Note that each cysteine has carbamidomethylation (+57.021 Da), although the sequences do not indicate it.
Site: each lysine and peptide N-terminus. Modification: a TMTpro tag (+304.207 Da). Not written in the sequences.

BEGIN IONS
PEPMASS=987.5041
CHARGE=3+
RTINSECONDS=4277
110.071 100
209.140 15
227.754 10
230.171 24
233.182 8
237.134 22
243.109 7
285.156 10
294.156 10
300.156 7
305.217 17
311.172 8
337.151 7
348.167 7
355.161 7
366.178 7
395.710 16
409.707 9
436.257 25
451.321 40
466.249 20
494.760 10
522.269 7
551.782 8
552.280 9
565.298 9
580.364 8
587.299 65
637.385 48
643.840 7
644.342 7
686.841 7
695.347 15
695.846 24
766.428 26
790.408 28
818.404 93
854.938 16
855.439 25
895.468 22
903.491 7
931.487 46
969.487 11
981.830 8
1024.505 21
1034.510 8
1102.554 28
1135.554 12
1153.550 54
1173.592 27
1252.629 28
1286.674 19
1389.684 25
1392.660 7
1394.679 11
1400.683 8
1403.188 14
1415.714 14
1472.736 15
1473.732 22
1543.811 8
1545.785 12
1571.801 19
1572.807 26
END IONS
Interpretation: MEN(-17.03)GVLGNALEGVHVEEEEGEK
Chance of being right: 70%
Observed mass: 2959.490 Da
Annotated peaks: 110.07 imm(H), 209.14 int(VH-CO), 237.13 int(VH), 243.11 int(GNA), 285.16 int(LGN), 294.16 int(GVH), 300.16 int(LEG), 305.22 cleaved tag, 348.17 int(HVE-H2O), 366.18 int(HVE), 436.26 b1, 451.32 y1, 565.30 b2, 580.36 y2, 637.39 y3, 686.84 y9-NH3(2+), 695.35 y9(2+), 695.85 y9(2+)+i, 766.43 y4, 790.41 a5, 818.40 b5, 854.94 b14(2+), 855.44 b14(2+)+i, 895.47 y5, 903.49 a6, 931.49 b6, 981.83 precursor-NH3(3+), 1024.51 y6, 1102.55 b8, 1135.55 y7-H2O, 1153.55 y7, 1173.59 b9, 1252.63 y8, 1286.67 b10, 1389.68 y9, 1415.71 b11, 1472.74 b12, 1473.73 b12+i, 1543.81 a13, 1545.79 y11, 1571.80 b13, 1572.81 b13+i

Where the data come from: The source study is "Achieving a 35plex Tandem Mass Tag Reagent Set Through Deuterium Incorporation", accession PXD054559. Sample organism: Homo sapiens. Sample conditions: material: cells. The sample was digested using trypsin. How were the ions fragmented? By HCD.